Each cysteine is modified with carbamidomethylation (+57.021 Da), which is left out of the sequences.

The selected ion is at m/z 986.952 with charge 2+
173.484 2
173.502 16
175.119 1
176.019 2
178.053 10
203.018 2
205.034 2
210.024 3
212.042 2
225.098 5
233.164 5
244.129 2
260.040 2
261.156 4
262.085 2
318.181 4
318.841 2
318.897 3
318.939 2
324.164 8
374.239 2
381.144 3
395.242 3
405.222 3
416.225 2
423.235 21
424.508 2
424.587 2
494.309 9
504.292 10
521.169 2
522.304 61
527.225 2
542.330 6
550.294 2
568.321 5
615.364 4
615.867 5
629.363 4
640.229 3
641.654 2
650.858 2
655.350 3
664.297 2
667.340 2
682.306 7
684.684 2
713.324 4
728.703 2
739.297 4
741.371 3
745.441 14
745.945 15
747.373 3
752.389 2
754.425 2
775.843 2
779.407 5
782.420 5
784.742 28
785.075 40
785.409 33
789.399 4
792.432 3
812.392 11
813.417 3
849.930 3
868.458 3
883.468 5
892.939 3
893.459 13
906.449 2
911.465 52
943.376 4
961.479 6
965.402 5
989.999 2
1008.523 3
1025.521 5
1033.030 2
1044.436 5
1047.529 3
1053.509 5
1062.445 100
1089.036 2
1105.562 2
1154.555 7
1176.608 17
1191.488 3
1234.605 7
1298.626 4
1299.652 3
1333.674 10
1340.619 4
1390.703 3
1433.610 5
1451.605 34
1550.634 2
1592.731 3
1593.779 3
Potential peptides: {"HSVVVPYEPPEVGSDCTT": "high, 99%"}
Modified residues: only the fixed ones; Elemental formula: C85H129N21O31S; Monoisotopic mass: 1971.8884 Da; Intensity explained: 51%; Protein: Cellular tumor antigen p53 (TP53, P04637); Measured neutral mass: 1971.889 Da; Cleavage: one end was not made by the enzyme
Ions assigned: b2 225.098, VGS internal 244.129, CT internal 262.085, b3 324.164, y3 381.144, a4 395.242, b4-H2O 405.222, b4 423.235, a5 494.309, b5-H2O 504.292, b5 522.304, y6 640.229, b12(2+) 667.340, y7 739.297, a7 754.425, b7 782.420, a8 883.468, b8-H2O 893.459, b8 911.465, y9 965.402, b9 1008.523, y10-H2O 1044.436, y10 1062.445, b10 1105.562, y11 1191.488, b11 1234.605, b12 1333.674, b13 1390.703, y13-H2O 1433.610, y13 1451.605, b15 1592.731

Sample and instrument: The origin of the sample is Homo sapiens. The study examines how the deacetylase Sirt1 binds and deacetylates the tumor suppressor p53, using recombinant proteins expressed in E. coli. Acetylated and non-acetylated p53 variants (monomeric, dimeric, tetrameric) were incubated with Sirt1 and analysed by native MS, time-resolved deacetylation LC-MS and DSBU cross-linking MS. Sample conditions: material: recombinant acetylated p53 with Sirt1; genotype: p53 wild type (tetrameric), acetylated by p300; treatment: Sirt1 deacetylation with NAD+; time: 0 min after Sirt1 addition; extract: ArgC digest. Fragmentation type: HCD.